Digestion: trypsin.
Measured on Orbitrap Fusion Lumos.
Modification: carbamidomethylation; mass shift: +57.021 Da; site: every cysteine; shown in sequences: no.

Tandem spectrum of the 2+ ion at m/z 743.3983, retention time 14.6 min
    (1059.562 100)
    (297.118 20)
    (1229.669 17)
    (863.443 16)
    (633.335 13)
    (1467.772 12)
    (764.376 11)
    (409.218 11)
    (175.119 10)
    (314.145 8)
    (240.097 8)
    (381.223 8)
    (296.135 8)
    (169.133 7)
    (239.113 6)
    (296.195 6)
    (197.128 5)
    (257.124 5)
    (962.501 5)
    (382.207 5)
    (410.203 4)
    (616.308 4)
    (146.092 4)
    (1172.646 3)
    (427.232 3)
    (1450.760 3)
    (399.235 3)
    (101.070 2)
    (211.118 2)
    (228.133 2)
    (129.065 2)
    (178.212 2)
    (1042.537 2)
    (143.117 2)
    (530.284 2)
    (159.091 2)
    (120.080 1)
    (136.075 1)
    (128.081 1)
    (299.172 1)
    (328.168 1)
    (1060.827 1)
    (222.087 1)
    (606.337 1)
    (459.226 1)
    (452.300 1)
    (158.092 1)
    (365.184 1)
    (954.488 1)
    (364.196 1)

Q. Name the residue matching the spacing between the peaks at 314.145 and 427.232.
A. Subtraction gives 113.087, which matches the residue mass of leucine or isoleucine (L/I) (113.084).

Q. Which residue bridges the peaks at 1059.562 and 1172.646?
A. It works out to 113.084, which fits leucine or isoleucine (L/I) (residue mass 113.084).

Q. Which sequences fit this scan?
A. QQGLPVVMPVFDR [99%]

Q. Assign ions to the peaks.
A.
  175.119 y1 +R
  633.335 y5
  764.376 y6 +M
  863.443 y7 +V
  1059.562 y9 +PV
  530.284 y9 2+
  1172.646 y10 +L
  1229.669 y11 +G
  257.124 b2 +QQ
  314.145 b3 +G
  427.232 b4 +L
  158.092 y1-NH3
  616.308 y5-NH3
  1042.537 y9-NH3
  606.337 y11-H2O 2+
  239.113 b2-H2O
  240.097 b2-NH3
  296.135 b3-H2O
  297.118 b3-NH3
  409.218 b4-H2O
  410.203 b4-NH3
  101.070 a1
  399.235 a4
  169.133 internal PV-CO
  197.128 internal PV
  296.195 internal PVV
  299.172 internal QGL
  328.168 internal VMP
  459.226 internal PVFD
  120.080 Imm-F